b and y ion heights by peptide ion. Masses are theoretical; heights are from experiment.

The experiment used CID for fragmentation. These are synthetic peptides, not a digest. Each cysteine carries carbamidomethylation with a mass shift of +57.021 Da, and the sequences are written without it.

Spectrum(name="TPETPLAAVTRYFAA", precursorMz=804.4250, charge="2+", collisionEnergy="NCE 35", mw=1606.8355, Mz=[308.16, 328.15, 429.20, 471.22, 569.32, 590.33, 627.32, 639.33, 640.85, 650.85, 705.37, 710.37, 724.38, 728.37, 753.90, 759.90, 781.41, 827.44, 880.48, 898.48, 969.52, 981.53, 1082.60, 1137.63, 1179.65, 1280.70, 1300.69, 1409.74, 1447.76], relInt=[2, 11, 21, 3, 7, 6, 12, 8, 4, 16, 2, 37, 54, 27, 16, 69, 12, 23, 11, 32, 19, 5, 6, 13, 100, 11, 10, 6, 3], annotation=["y3+", "b3+", "b4+", "y4+", "b11++", "y11++", "y5+", "b6+", "y12++", "b12++", "y13++", "b7+", "b13++", "y6+", "y14++", "b14++", "b8+", "y7+", "b9+", "y8+", "y9+", "b10+", "y10+", "b11+", "y11+", "y12+", "b12+", "y13+", "b13+"])

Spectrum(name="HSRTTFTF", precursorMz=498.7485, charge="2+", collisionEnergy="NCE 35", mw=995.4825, Mz=[166.09, 225.10, 267.13, 292.15, 365.69, 381.20, 414.20, 416.21, 482.25, 583.29, 616.30, 730.36, 772.40, 831.41, 859.43], relInt=[14, 4, 15, 1, 17, 2, 2, 100, 6, 4, 1, 24, 8, 11, 22], annotation=["y1+", "b2+", "y2+", "b5++", "b6++", "b3+", "y3+", "b7++", "b4+", "b5+", "y5+", "b6+", "y6+", "b7+", "y7+"])

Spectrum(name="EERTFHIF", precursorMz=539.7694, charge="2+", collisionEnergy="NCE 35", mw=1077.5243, Mz=[166.09, 279.17, 400.69, 410.73, 415.19, 416.23, 457.23, 475.25, 516.24, 663.31, 664.35, 800.37, 913.45], relInt=[2, 12, 86, 3, 1, 3, 100, 15, 4, 5, 2, 48, 7], annotation=["y1+", "y2+", "b6++", "y6++", "b3+", "y3+", "b7++", "y7++", "b4+", "b5+", "y5+", "b6+", "b7+"])

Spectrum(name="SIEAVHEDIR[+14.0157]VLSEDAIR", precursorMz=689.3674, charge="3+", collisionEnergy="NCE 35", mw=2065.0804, Mz=[330.17, 359.24, 401.20, 474.27, 500.27, 536.81, 582.80, 593.35, 603.31, 632.34, 637.33, 650.86, 715.39, 732.40, 766.37, 783.92, 796.92, 833.45, 854.43, 868.97, 881.40, 889.95, 902.49, 933.49, 946.49], relInt=[1, 4, 2, 2, 1, 1, 2, 100, 1, 2, 3, 3, 6, 1, 2, 23, 1, 9, 6, 9, 35, 2, 1, 20, 1], annotation=["b3+", "y3+", "b4+", "y4+", "b5+", "y9++", "b10++", "y10++", "y5+", "b11++", "b6+", "y11++", "y12++", "b13++", "b7+", "y13++", "b14++", "y14++", "b15++", "y15++", "b8+", "b16++", "y8+", "y16++", "b17++"])

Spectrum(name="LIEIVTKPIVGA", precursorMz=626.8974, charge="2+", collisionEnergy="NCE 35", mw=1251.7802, Mz=[227.18, 246.14, 343.22, 356.22, 359.23, 392.75, 399.26, 447.79, 449.29, 456.28, 469.30, 504.33, 513.81, 553.86, 568.37, 570.36, 582.37, 584.38, 669.42, 685.42, 784.49, 797.51, 894.57, 897.58, 1007.65, 1026.62, 1106.72, 1163.74], relInt=[6, 5, 2, 11, 2, 2, 2, 2, 2, 18, 20, 6, 13, 17, 71, 10, 100, 37, 22, 46, 30, 14, 3, 12, 17, 13, 18, 1], annotation=["b2+", "y3+", "y7++", "b3+", "y4+", "y8++", "b7++", "b8++", "y9++", "y5+", "b4+", "b9++", "y10++", "b10++", "b5+", "y11++", "b11++", "y6+", "b6+", "y7+", "y8+", "b7+", "b8+", "y9+", "b9+", "y10+", "b10+", "b11+"])